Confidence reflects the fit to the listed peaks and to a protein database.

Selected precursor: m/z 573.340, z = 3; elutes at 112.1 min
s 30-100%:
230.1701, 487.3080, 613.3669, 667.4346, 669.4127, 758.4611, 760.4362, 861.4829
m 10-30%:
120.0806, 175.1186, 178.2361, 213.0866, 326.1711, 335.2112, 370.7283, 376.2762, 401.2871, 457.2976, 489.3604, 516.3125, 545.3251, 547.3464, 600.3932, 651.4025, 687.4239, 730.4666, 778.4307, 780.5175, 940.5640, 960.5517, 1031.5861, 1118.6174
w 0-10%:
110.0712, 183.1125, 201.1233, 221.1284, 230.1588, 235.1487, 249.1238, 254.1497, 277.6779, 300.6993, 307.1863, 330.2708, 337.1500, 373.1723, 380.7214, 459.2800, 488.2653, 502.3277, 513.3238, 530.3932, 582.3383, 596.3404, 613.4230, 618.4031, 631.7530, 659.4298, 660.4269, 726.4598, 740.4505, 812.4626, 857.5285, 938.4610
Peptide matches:
1) K(tmt)ELSAVTFPDIIR - secure
Modifications: a TMT 6/10/11-plex tag on K1
Chemical formula: C76[13C]4H133N18[15N]O22
Calculated monoisotopic mass: 1716.9977 Da
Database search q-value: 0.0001
Protein: Signal transducer and activator of transcription (STAT1, A0ABI7ZKF4)
Protein positions: 772-784
Organism: Felis catus
Neutral mass: 1716.998 Da
Order taken from the database: K1-E2
Fragment assignments: 120.0806 [imm(F)], 175.1186 [y1], 183.1125 [int. LS-18], 201.1233 [int. LS], 213.0866 [int. PD], 221.1284 [int. TF-28], 230.1701 [intact tag], 249.1238 [int. TF], 300.6993 [b3^2+], 307.1863 [y5^2+], 326.1711 [int. PDI], 330.2708 [a1], 335.2112 [b4-18^2+], 370.7283 [b5-18^2+], 380.7214 [y6^2+], 401.2871 [y3], 487.3080 [b2], 516.3125 [y4], 596.3404 [y5-17], 600.3932 [b3], 613.3669 [y5], 659.4298 [a4], 669.4127 [b4-18], 687.4239 [b4], 730.4666 [a5], 740.4505 [b5-18], 758.4611 [b5], 760.4362 [y6], 857.5285 [b6], 861.4829 [y7], 940.5640 [b7-18], 960.5517 [y8], 1031.5861 [y9], 1118.6174 [y10]

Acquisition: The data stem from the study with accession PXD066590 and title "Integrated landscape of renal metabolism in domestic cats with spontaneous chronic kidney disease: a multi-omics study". Origin (species): Felis catus. Sample conditions: material: kidney medulla. Digestion of the proteins employed trypsin. Note that the instrument was Orbitrap Fusion Lumos.